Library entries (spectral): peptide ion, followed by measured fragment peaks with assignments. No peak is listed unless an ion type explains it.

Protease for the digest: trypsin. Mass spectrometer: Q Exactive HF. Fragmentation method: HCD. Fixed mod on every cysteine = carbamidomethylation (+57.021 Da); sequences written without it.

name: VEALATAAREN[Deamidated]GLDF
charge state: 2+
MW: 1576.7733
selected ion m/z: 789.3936
102.055 <3> imm(E)
120.081 <4> imm(F)
157.134 <4> int. AL-CO
166.086 <9> y1
171.113 <3> int. GL
185.129 <8> int. AL
201.087 <4> int. EA
201.123 <28> a2
229.118 <75> b2
256.164 <3> int. ALA
281.113 <21> y2
296.160 <4> int. EAL-H2O
300.155 <100> b3
314.171 <10> int. EAL
385.205 <10> int. EALA
385.245 <12> a4
401.168 <4> int. N[Deamidated]GLD
413.242 <15> b4
456.283 <2> a5
484.280 <7> b5
566.245 <2> y5
567.316 <4> b6-H2O
666.325 <3> y13-H2O²⁺
851.392 <12> y7
883.492 <9> b9
922.421 <24> y8
993.462 <30> y9
1012.538 <10> b10
1076.499 <2> y10-H2O
1094.513 <52> y10
1127.567 <2> b11
1147.532 <4> y11-H2O
1165.548 <57> y11
1184.591 <10> b12
1278.628 <11> y12
1297.671 <9> b13
1349.681 <25> y13
1412.686 <3> b14
Probability: 99%

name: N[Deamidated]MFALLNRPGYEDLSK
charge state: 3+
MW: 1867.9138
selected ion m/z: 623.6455
120.081 <97> imm(F)
129.102 <15> y1-H2O
130.086 <10> y1-NH3
136.075 <10> imm(Y)
147.112 <30> y1
173.129 <22> int. LS-CO
191.117 <32> int. FA-CO
201.124 <8> int. LS
219.080 <100> a2
219.114 <15> int. FA
234.144 <56> y2
247.075 <79> b2
347.228 <14> y3
394.143 <24> b3
465.183 <12> b4
589.789 <16> y10²⁺
646.334 <54> y11²⁺
702.875 <71> y12²⁺
738.398 <73> y13²⁺
811.933 <69> y14²⁺
Probability: 98%

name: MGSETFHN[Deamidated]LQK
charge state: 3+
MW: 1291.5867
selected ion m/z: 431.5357
102.055 <16> imm(E)
104.053 <100> imm(M)
110.071 <23> imm(H)
120.081 <31> imm(F)
127.050 <5> int. GS-H2O
129.102 <68> y1-H2O
130.087 <43> y1-NH3
145.061 <7> int. GS
147.113 <62> y1
189.070 <7> b2
217.082 <18> int. SE
257.162 <6> y2-H2O
258.145 <18> y2-NH3
275.171 <8> y2
320.674 <7> y5²⁺
375.149 <4> int. GSET
388.254 <10> y3
503.282 <48> y4
572.275 <6> y10-H2O²⁺
581.283 <36> y10²⁺
640.341 <30> y5
787.404 <19> y6
888.454 <10> y7
Probability: 99%

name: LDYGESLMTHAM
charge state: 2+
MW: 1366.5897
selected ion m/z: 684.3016
136.076 <100> imm(Y)
201.123 <30> a2
221.093 <10> y2
229.118 <32> b2
350.134 <7> int. YGE
358.152 <19> y3
392.183 <6> b3
459.201 <9> y4
590.245 <26> y5
790.365 <22> y7
976.421 <27> y9
1254.516 <10> y11
Probability: 99%